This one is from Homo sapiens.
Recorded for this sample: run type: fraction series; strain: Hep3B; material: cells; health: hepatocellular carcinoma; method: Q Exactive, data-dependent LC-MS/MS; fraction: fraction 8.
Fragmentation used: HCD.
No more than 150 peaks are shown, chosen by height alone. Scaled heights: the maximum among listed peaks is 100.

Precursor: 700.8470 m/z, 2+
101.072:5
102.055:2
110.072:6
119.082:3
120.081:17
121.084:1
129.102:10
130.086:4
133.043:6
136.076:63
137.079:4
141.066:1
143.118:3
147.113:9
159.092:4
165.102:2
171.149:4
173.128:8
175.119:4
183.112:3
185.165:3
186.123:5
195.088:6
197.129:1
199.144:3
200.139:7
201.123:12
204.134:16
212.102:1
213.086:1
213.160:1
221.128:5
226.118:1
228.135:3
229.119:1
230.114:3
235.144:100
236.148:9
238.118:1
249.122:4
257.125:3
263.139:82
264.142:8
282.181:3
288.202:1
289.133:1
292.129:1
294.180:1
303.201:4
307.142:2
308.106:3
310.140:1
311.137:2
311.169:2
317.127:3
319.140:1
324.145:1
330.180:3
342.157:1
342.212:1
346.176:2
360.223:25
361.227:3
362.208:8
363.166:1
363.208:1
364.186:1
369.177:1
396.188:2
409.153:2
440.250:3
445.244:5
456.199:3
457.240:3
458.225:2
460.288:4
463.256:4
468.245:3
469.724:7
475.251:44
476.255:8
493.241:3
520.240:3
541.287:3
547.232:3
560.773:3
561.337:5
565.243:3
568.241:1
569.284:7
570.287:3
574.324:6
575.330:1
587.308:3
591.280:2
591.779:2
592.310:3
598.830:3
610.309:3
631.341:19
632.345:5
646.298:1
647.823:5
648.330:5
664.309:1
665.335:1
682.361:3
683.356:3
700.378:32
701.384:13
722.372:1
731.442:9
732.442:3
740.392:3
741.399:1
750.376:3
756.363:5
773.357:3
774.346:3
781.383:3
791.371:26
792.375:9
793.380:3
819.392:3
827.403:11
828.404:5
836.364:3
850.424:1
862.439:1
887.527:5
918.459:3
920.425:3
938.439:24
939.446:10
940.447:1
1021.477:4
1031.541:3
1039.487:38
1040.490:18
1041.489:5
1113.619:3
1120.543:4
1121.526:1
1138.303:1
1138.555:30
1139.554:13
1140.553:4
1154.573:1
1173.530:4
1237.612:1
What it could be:
1. YVVTFC[+57.0215]GVN[+0.9840]GVGK | 99%
Error: -0.8 ppm | Explained intensity: 71% | Backbone bonds with an ion: 11 of 12 | Protein match: Signal recognition particle receptor subunit alpha (SRPRA, P08240) | Residues: 419-431 | Taxon: Homo sapiens | Observed mass: 1399.679 Da
Marked peaks: 120.081 (imm(F)) | 121.084 (imm(F) 13C) | 129.102 (y1-H2O) | 130.086 (y1-NH3) | 133.043 (imm(C(cam))) | 136.076 (imm(Y)) | 137.079 (imm(Y) 13C) | 147.113 (y1) | 171.149 (int(VV-CO)) | 173.128 (int(VT-CO)) | 183.112 (int(VT-H2O)) | 186.123 (y2-H2O) | 199.144 (int(VV)) | 201.123 (int(VT)) | 204.134 (y2) | 221.128 (int(TF-CO)) | 235.144 (a2) | 236.148 (a2 13C) | 249.122 (int(TF)) | 263.139 (b2) | 264.142 (b2 13C) | 303.201 (y3) | 308.106 (int(FC[+57.0215])) | 317.127 (int(C[+57.0215]GV)) | 342.212 (y4-H2O) | 360.223 (y4) | 361.227 (y4 13C) | 362.208 (b3) | 363.208 (b3 13C) | 396.188 (y8++) | 409.153 (int(TFC[+57.0215])) | 445.244 (b4-H2O) | 458.225 (y5-NH3) | 463.256 (b4) | 469.724 (y9++) | 475.251 (y5) | 476.255 (y5 13C) | 560.773 (y11-H2O++) | 574.324 (y6) | 575.330 (y6 13C) | 592.310 (b5-H2O) | 610.309 (y12-H2O++) | 631.341 (y7) | 632.345 (y7 13C) | 774.346 (y8-NH3) | 791.371 (y8) | 792.375 (y8 13C) | 793.380 (y8 13C2) | 938.439 (y9) | 939.446 (y9 13C) | 940.447 (y9 13C2) | 1021.477 (y10-H2O) | 1039.487 (y10) | 1040.490 (y10 13C) | 1041.489 (y10 13C2) | 1120.543 (y11-H2O) | 1121.526 (y11-NH3) | 1138.555 (y11) | 1139.554 (y11 13C) | 1140.553 (y11 13C2)